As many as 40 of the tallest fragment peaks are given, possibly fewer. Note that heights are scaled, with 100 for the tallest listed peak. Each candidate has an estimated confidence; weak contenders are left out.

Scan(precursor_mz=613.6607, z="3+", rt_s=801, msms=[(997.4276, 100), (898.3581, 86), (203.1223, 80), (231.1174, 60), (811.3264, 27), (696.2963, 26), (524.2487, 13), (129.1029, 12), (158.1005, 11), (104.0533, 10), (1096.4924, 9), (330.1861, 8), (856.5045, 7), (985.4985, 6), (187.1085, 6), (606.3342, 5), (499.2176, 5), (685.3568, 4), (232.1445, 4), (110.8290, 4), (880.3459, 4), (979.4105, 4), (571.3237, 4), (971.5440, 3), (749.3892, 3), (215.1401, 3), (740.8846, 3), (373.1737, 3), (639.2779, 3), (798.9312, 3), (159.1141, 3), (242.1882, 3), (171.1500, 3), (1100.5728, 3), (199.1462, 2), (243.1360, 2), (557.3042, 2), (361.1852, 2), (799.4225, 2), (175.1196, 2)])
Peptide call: ELVQGTLAHRTEIDEK
ID confidence: fairly high
PTMs: none; Formula: C78H131N23O28; Error: +3.7 ppm; Backbone bonds with an ion: 4 of 15; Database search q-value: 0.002; Protein match: Transcription antitermination protein NusB (nusB, A0A8S0XYC6); Position in protein: 49-64; Residues the ladder does not order: E1-L2, G5-T6, L7-K16
Fragment matches: 606.3342 (y10^2) | 685.3568 (y12^2) | 749.3892 (y13^2) | 798.9312 (y14^2) | 243.1360 (b2) | 129.1029 (y1-H2O) | 373.1737 (y3-H2O) | 740.8846 (y13-NH3^2) | 215.1401 (a2)
Further peaks fit a co-eluting peptide: MVVSDGDYEGR (2+, m/z 614.27): 175.1196 (y1) | 231.1174 (b2) | 232.1445 (y2) | 330.1861 (b3) | 361.1852 (y3) | 524.2487 (y4) | 639.2779 (y5) | 696.2963 (y6) | 811.3264 (y7) | 898.3581 (y8) | 997.4276 (y9) | 1096.4924 (y10)

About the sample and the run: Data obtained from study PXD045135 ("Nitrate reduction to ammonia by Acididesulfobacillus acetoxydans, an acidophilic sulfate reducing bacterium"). In terms of species, the sample is from Acididesulfobacillus acetoxydans. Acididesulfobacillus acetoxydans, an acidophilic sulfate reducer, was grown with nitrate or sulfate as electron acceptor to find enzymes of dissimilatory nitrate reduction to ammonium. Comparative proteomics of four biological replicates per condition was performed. Sample conditions: strain: DSM 29876; material: cells; medium: anoxic basal medium with glycerol and yeast extract; time: mid-exponential phase; treatment: nitrate as electron acceptor (20 mM nitrate). The peptides result from digestion with trypsin. Instrument and fragmentation method: Orbitrap Exploris 480, HCD.